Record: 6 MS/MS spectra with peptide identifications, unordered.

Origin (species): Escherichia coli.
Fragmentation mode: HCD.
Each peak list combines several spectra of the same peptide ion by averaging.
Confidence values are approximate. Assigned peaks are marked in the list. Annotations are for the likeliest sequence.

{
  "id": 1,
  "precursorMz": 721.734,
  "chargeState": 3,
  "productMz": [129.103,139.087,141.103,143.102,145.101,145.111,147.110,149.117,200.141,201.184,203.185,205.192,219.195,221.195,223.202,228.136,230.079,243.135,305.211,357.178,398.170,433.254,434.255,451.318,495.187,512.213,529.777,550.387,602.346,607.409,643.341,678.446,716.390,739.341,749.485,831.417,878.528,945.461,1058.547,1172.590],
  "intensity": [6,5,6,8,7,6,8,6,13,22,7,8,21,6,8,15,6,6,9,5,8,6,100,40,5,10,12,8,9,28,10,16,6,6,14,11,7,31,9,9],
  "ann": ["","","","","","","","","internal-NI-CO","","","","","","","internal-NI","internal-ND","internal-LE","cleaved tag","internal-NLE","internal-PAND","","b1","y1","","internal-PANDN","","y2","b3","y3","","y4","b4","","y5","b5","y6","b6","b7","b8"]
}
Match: [iTRAQ8plex]-EPANDNINLEAAGVK[iTRAQ8plex] [99%]
Calculated monoisotopic mass: 2162.1793 Da
Matched intensity: 69%
From protein: Glutathione reductase (gor, P06715)
Taxon: Escherichia coli

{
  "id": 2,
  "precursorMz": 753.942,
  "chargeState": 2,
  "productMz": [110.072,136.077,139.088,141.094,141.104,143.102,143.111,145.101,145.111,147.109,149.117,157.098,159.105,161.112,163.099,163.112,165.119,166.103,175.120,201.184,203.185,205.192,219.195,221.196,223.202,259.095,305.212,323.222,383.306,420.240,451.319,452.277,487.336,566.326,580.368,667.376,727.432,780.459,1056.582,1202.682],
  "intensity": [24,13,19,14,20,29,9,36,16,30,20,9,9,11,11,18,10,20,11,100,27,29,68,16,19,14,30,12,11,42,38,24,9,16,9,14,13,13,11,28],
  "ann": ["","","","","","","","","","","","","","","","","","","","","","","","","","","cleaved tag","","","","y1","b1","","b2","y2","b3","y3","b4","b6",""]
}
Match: [iTRAQ8plex]-FNTLFEK[iTRAQ8plex] [99%]
Calculated monoisotopic mass: 1505.8703 Da
Matched intensity: 19%
From protein: Multidrug resistance protein MdtF (mdtF, P37637)
Taxon: Escherichia coli

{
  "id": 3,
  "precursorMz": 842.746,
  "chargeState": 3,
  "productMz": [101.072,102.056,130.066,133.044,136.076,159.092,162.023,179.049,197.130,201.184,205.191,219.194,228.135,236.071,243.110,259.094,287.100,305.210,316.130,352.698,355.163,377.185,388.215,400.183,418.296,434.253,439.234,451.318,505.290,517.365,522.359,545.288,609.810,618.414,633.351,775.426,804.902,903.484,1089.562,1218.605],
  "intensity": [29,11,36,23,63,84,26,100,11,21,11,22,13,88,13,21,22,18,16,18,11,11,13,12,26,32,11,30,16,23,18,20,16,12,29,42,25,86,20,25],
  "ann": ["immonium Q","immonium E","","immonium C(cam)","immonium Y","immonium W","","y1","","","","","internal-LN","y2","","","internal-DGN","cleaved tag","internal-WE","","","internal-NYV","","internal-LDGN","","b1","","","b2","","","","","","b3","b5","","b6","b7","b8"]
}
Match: [iTRAQ8plex]-EAQAAQWELNYVALDGNIGC[Carbamidomethyl] [90%]
Calculated monoisotopic mass: 2525.2163 Da
Matched intensity: 66%
From protein: Succinate--CoA ligase [ADP-forming] subunit beta (sucC, P0A836)
Taxon: Escherichia coli

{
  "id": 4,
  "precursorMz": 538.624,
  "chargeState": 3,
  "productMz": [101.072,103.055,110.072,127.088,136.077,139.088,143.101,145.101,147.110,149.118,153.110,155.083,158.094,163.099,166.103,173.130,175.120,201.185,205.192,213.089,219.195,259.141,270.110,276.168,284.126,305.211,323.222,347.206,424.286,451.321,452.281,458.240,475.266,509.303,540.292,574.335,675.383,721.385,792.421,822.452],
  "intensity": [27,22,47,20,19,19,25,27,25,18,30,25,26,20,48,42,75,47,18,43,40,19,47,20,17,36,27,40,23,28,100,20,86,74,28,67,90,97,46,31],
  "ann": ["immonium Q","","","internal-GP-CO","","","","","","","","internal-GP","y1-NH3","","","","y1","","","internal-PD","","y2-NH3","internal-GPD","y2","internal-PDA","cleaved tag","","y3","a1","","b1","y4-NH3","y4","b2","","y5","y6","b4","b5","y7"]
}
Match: [iTRAQ8plex]-FGPDAFTVQATR [99%]
Calculated monoisotopic mass: 1612.8516 Da
Matched intensity: 66%
From protein: NADH-quinone oxidoreductase subunit C/D (nuoC, P33599)
Taxon: Escherichia coli

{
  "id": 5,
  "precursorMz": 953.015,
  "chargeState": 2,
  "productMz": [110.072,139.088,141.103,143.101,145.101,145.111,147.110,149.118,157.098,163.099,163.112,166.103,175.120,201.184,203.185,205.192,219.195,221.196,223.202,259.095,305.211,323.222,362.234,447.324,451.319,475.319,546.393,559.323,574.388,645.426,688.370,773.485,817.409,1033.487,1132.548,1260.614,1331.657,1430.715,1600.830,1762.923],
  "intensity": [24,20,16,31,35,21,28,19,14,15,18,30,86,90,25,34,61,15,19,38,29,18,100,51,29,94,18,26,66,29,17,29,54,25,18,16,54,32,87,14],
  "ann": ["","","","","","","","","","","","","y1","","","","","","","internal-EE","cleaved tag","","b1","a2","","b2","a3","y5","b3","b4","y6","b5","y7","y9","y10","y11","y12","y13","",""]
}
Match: [iTRAQ8plex]-GLVAQVTDEEALAER [99%]
Calculated monoisotopic mass: 1904.0158 Da
Matched intensity: 54%
From protein: Tyrosine--tRNA ligase (tyrS, P0AGJ9)
Taxon: Escherichia coli

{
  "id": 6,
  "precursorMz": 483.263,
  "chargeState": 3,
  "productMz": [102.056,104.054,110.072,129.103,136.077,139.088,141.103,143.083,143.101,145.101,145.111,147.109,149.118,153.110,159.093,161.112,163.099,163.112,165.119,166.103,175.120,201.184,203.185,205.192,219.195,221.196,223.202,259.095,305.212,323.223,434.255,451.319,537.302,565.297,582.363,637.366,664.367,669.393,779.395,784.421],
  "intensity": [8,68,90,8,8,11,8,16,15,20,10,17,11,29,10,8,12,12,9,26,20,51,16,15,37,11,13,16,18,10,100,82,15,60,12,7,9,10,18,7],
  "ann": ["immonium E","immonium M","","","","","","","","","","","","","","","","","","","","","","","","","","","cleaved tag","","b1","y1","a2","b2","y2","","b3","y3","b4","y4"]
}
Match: [iTRAQ8plex]-EMVDSMK[iTRAQ8plex] [99%]
Calculated monoisotopic mass: 1446.7672 Da
Matched intensity: 44%
From protein: NAD(P) transhydrogenase subunit alpha (pntA, P07001)
Taxon: Escherichia coli